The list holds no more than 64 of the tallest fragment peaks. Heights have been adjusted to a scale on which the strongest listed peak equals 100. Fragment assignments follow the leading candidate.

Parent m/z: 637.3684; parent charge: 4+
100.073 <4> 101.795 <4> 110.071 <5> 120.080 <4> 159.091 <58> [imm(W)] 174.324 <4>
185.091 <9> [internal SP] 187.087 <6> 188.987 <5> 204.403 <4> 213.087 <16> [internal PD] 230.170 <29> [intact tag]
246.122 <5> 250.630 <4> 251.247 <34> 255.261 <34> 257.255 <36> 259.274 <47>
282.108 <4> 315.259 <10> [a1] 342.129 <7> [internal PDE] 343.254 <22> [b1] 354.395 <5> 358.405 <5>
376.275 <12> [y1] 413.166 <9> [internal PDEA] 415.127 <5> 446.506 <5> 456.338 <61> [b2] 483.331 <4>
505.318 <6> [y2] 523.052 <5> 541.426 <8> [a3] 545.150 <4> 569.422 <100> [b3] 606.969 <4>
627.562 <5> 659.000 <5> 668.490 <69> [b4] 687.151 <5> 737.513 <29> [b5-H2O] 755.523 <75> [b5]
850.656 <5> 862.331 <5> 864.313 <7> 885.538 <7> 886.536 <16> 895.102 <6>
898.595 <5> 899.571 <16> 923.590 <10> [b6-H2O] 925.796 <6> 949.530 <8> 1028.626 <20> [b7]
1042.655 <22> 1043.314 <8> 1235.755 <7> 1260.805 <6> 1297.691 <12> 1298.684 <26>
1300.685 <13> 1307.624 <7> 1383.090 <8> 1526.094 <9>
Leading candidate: [TMT6plex]-IILVSWSPDEAPM[Oxidation]K[TMT6plex]EK[TMT6plex] (confidence 99%)
Theoretical neutral mass: 2545.4434 Da
Intensity explained: 55%
Bonds covered: 8 of 15
Measured neutral mass: 2545.444 Da
Residues whose order the peaks leave open: W6-S7, P8-K14

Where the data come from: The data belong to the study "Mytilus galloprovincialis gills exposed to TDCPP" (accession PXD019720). Taxon: Mytilus galloprovincialis. Experimental condition: run type: fraction series; material: gills; mixed conditions: control, solvent control (acetone) and TDCPP 10 µg/L at 7 and 28 days; extract: high pH reversed-phase peptide fraction; fraction: fraction 7. Proteolytic enzyme: trypsin. The spectra were recorded on LTQ Orbitrap Elite.